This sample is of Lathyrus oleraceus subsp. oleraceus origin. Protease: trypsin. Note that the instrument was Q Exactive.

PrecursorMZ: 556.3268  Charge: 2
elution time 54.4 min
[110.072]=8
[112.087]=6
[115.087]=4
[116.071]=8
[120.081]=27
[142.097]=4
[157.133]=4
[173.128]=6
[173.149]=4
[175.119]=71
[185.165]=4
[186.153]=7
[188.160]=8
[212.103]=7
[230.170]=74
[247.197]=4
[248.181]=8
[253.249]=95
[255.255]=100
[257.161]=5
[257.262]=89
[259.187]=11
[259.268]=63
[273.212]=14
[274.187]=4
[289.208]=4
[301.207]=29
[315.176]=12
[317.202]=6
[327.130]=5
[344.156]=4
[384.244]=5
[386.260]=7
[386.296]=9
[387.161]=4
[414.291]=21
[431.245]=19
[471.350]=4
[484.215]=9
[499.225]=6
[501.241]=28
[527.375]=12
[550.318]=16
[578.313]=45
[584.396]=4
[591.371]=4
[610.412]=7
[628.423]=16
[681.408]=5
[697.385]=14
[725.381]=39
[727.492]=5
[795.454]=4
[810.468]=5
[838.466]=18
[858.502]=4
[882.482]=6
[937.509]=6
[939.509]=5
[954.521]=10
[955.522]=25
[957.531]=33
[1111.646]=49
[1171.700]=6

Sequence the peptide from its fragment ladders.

With m/z 556.3268 and charge 2+, the precursor has a neutral mass of 1110.639 Da.

y series read C-terminus first; origin at water plus a proton (19.018):
y1 175.119: +156.101 = R
y2 274.187: +99.068 = V
y(n) 681.408: +407.221 = a gap of unknown composition
y(n) 795.454: +114.046 = N
The gap from the last y ion to the whole peptide (MH+) is 316.19, which corresponds to S with the terminal +229.16

For the b series, read from the N-terminus and start from a proton (1.007):
b1 317.202: +316.195 = S with the terminal +229.16
b2 431.245: +114.043 = N
b3 578.313: +147.068 = F
b4 725.381: +147.068 = F
b5 838.466: +113.085 = L/I
The whole peptide (MH+ - H2O) lies 255.17 above the last b ion, matching a gap (could be R + V, in either order)

Spectrum assigned to (tmt)-SNFFLVR (calc. 1110.639 Da). Note that the steps do not separate L from I.

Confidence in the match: 0.98
Ions assigned: 112.087 is imm R-17, 120.081 is imm F, 175.119 is y_1, 230.170 is tag ion, 257.161 is y_2-17, 274.187 is y_2, 289.208 is a_1, 317.202 is b_1, 431.245 is b_2, 550.318 is a_3, 578.313 is b_3, 681.408 is y_5, 697.385 is a_4, 725.381 is b_4, 795.454 is y_6, 810.468 is a_5, 838.466 is b_5, 1111.646 is prec